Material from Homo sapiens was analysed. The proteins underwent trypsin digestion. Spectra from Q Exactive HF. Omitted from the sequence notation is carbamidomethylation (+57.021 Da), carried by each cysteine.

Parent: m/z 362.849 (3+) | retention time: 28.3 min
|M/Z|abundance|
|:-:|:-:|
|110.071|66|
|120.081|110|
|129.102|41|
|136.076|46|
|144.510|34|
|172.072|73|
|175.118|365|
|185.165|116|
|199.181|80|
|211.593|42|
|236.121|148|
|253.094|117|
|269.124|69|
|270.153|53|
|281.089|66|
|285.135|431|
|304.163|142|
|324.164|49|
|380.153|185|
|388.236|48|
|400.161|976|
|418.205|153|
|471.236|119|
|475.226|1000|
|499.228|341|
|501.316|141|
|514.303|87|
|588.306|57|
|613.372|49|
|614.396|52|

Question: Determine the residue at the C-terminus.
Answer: Arginine (R)

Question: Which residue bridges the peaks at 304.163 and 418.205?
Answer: Observed 114.042, residue mass 114.043, matched to asparagine (N).

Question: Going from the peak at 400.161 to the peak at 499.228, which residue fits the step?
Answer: That is a gap of 99.067, so it matches valine (V) (residue mass 99.068).

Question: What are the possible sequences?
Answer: FHDVLGNER
Estimated confidence: almost certain

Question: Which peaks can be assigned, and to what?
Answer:
175.118 → y1
304.163 → y2
418.205 → y3
475.226 → y4
588.306 → y5
285.135 → b2
400.161 → b3
499.228 → b4
471.236 → a4
172.072 → int. GN
253.094 → int. HD
110.071 → imm. H
120.081 → imm. F

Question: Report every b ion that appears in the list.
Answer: b2, b3 and b4.

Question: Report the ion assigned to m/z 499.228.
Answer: Identity of m/z 499.228: b4 - the first 4 residues (FHDV), charge 1+.

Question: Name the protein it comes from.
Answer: Transmembrane glycoprotein NMB (GPNMB, Q14956), residues 25 to 33.